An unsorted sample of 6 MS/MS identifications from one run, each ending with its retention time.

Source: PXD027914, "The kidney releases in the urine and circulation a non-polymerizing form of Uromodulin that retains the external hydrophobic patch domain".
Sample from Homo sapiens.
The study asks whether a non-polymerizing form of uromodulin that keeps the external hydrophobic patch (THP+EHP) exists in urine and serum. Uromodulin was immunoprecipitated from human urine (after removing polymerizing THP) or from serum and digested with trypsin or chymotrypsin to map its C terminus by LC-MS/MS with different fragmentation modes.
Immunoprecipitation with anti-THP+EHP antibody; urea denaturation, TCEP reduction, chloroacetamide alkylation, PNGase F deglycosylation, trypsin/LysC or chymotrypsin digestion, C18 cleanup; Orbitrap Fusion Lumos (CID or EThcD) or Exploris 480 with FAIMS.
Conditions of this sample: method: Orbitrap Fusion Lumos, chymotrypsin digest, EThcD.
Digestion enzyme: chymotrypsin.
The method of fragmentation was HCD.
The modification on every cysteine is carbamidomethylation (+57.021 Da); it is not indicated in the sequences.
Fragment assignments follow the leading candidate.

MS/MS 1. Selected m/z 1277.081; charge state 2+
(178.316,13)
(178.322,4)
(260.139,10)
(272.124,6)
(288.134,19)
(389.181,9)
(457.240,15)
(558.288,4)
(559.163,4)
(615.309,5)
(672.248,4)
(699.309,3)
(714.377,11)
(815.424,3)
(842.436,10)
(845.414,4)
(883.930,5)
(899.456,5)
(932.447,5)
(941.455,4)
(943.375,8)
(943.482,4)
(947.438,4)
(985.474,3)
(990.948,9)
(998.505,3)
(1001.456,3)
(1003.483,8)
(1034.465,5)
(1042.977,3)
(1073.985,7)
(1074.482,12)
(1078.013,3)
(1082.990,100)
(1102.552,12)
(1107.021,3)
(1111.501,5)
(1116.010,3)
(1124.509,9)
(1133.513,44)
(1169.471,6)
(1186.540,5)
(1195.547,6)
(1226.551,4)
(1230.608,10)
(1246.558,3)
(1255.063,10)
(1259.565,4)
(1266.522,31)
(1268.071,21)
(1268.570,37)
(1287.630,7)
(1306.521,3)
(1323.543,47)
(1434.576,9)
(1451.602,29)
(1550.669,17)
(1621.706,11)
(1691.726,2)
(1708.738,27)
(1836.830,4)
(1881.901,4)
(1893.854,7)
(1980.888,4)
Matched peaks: a2 at 260.14, PSS internal at 272.12, b2 at 288.13, b3 at 389.18, PSSGK internal at 457.24, y4 at 559.16, y5 at 672.25, b7-H2O at 699.31, b8 at 845.41, b9 at 932.45, b18 2+ at 941.46, y7 at 943.38, y17 2+ at 947.44, b10-H2O at 985.47, y18 2+ at 990.95, b10 at 1003.48, y19 2+ at 1034.47, y20-H2O 2+ at 1073.99, y20-NH3 2+ at 1074.48, b20 2+ at 1078.01, y20 2+ at 1082.99, b11 at 1102.55, y21-H2O 2+ at 1124.51, y21 2+ at 1133.51, y9 at 1169.47, b22 2+ at 1186.54, y22 2+ at 1226.55, b12 at 1230.61, y10 at 1266.52, precursor-H2O 2+ at 1268.07, precursor-NH3 2+ at 1268.57, b13 at 1287.63, y11-NH3 at 1306.52, y11 at 1323.54, y12-NH3 at 1434.58, y12 at 1451.60, y13 at 1550.67, y14 at 1621.71, y15-NH3 at 1691.73, y15 at 1708.74, y16 at 1836.83, b18 at 1881.90, y17 at 1893.85, y18 at 1980.89
Peptide candidates: {"TWTPSSGKSAVQGPPERDLCGCY": "99%"}
Elution time: 54.3 minutes

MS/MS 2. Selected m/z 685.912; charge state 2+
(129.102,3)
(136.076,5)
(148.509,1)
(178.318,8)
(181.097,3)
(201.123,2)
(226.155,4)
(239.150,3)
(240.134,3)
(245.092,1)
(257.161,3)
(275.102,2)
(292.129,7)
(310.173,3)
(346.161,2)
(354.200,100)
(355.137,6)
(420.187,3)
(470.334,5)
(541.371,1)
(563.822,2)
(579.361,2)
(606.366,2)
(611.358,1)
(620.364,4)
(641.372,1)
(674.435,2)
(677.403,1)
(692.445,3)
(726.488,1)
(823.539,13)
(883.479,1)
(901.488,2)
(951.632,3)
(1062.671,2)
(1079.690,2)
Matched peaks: Y immonium at 136.08, GKA internal at 257.16, b2-NH3 at 275.10, b2 at 292.13, b3 at 420.19, y4 at 470.33, y5 at 541.37, b10 2+ at 563.82, PGKAPK internal at 579.36, b11-H2O 2+ at 611.36, b11 2+ at 620.36, precursor-NH3 2+ at 677.40, y7 at 726.49, y8 at 823.54, b8-H2O at 883.48, b8 at 901.49, y9 at 951.63, y10-NH3 at 1062.67, y10 at 1079.69
Peptide candidates: {"YQQKPGKAPKLL": "99%"}
Elution time: 11.2 minutes

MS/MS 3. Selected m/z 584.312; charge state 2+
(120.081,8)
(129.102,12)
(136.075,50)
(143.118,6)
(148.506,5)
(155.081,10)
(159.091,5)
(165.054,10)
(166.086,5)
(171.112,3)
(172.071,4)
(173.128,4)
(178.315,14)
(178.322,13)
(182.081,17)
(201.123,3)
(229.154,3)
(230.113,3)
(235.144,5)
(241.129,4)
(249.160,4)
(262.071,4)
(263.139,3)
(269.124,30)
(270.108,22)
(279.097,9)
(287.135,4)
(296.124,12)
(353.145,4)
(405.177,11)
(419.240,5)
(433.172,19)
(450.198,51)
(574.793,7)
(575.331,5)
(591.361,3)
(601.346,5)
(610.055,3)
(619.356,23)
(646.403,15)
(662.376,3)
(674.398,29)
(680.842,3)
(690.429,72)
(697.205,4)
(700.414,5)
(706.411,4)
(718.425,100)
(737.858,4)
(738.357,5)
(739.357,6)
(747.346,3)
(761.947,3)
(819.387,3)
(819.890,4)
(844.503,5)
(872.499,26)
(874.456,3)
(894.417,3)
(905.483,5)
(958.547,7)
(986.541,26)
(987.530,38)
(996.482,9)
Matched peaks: Y immonium at 136.08, PG internal at 155.08, GN internal at 172.07, VT-CO internal at 173.13, y1 at 182.08, VT internal at 201.12, a2 at 235.14, b2 at 263.14, PGN internal at 269.12, y2-NH3 at 279.10, y2 at 296.12, y3 at 353.15, b3 at 419.24, y4-NH3 at 433.17, y4 at 450.20, a5 at 591.36, b5-H2O at 601.35, b5 at 619.36, a6 at 690.43, b6-H2O at 700.41, b6 at 718.43, a8 at 844.50, b8 at 872.50, y8 at 905.48, a9 at 958.55, b9 at 986.54, y9-NH3 at 987.53
Peptide candidates: {"YVRVTVPGNY": "99%"}
Elution time: 45.7 minutes

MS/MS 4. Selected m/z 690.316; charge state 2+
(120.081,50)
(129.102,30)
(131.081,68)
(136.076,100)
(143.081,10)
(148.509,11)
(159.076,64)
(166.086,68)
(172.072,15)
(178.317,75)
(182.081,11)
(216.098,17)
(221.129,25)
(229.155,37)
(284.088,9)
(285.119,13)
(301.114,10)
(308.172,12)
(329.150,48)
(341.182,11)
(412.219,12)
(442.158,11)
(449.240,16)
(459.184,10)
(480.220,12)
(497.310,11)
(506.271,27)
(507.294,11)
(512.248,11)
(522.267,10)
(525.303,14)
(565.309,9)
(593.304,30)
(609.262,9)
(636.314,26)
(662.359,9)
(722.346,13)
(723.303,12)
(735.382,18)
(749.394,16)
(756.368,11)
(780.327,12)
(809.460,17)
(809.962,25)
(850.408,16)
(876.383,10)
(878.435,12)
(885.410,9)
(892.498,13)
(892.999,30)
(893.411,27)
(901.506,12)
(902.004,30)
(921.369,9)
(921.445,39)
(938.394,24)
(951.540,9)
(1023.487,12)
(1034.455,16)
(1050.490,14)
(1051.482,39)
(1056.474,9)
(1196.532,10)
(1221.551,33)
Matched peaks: F immonium at 120.08, a2 at 131.08, Y immonium at 136.08, b2 at 159.08, y1 at 166.09, GN internal at 172.07, b3 at 216.10, GNE internal at 301.11, HGI internal at 308.17, y2 at 329.15, b5-NH3 at 442.16, b5 at 459.18, y5 at 636.31, y6 at 735.38, y7 at 850.41, b10-NH3 at 921.37, y8 at 921.45, b10 at 938.39, a11 at 1023.49, b11-NH3 at 1034.46, y9 at 1050.49, b11 at 1051.48, b12-H2O at 1196.53, y11 at 1221.55
Peptide candidates: {"SAGNEADVHGIYF": "99%"}
Elution time: 59.8 minutes

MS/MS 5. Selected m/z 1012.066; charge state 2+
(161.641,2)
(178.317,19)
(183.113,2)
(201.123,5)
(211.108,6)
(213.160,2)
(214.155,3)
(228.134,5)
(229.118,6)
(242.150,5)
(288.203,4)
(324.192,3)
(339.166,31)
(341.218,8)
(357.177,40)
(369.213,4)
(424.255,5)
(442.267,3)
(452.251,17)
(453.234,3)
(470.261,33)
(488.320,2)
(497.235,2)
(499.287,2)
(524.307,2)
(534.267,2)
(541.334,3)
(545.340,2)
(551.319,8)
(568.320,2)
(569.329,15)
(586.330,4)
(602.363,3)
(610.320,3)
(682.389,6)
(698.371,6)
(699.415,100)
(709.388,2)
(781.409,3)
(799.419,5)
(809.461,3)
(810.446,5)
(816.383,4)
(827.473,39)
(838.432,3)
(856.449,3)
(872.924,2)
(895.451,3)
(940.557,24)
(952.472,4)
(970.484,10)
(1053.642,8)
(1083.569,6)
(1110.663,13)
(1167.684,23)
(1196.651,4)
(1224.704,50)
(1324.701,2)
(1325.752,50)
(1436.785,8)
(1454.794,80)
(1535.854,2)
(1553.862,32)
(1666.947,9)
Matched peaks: a2 at 201.12, b2-H2O at 211.11, LV internal at 213.16, QL-CO internal at 214.16, VQ internal at 228.13, b2 at 229.12, QL internal at 242.15, y2 at 288.20, b3-H2O at 339.17, VQL internal at 341.22, b3 at 357.18, a4 at 442.27, b4-H2O at 452.25, b4-NH3 at 453.23, b4 at 470.26, y4 at 488.32, a5 at 541.33, y5 at 545.34, b5-H2O at 551.32, PGGSLR internal at 568.32, b5 at 569.33, y6 at 602.36, y7-NH3 at 682.39, b6 at 698.37, y7 at 699.42, b7-H2O at 781.41, b7 at 799.42, y8-H2O at 809.46, y8-NH3 at 810.45, y8 at 827.47, b8-H2O at 838.43, b8 at 856.45, b9-H2O at 895.45, y9 at 940.56, b10-H2O at 952.47, b10 at 970.48, y10 at 1053.64, b11 at 1083.57, y11 at 1110.66, y12 at 1167.68, b12 at 1196.65, y13 at 1224.70, b13 at 1324.70, y14 at 1325.75, y15-H2O at 1436.79, y15 at 1454.79, y16-H2O at 1535.85, y16 at 1553.86, y17 at 1666.95
Peptide candidates: {"EVQLVETGGGLIQPGGSLRL": "99%"}
Elution time: 114.7 minutes

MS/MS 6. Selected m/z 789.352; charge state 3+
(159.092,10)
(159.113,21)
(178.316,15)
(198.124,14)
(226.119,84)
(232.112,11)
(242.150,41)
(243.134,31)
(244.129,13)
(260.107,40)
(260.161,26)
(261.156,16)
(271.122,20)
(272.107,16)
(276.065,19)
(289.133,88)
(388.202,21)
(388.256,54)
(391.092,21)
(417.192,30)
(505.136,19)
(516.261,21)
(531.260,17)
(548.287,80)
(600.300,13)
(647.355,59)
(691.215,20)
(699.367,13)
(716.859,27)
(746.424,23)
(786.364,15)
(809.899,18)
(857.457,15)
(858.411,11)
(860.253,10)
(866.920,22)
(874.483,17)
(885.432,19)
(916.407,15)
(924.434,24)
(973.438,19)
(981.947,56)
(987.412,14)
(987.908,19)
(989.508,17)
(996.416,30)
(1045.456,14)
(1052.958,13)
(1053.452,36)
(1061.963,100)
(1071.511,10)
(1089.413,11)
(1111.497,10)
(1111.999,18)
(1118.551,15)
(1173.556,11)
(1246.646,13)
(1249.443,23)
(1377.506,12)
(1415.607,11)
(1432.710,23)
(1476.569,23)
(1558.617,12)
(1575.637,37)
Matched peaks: W immonium at 159.09, b3-H2O at 226.12, VC-CO internal at 232.11, y2-H2O at 242.15, y2-NH3 at 243.13, b3 at 244.13, VC internal at 260.11, y2 at 260.16, CD internal at 276.07, CK internal at 289.13, VCK internal at 388.20, y3 at 388.26, CDD internal at 391.09, CKQ internal at 417.19, CDDN internal at 505.14, VCKQ internal at 516.26, y4-NH3 at 531.26, y4 at 548.29, y5 at 647.36, y12 2+ at 716.86, y6 at 746.42, y13 2+ at 809.90, y7-NH3 at 857.46, y14-NH3 2+ at 858.41, y14 2+ at 866.92, y7 at 874.48, y15 2+ at 924.43, y16-NH3 2+ at 973.44, y16 2+ at 981.95, y8 at 989.51, y17-H2O 2+ at 1052.96, y17-NH3 2+ at 1053.45, y17 2+ at 1061.96, y18 2+ at 1111.50, y18 2+ M+1 at 1112.00, y9 at 1118.55, y10 at 1246.65, y12 at 1432.71
Peptide candidates: {"GSVCDDNWGEKEDQVVCKQL": "99%"}
Elution time: 56.4 minutes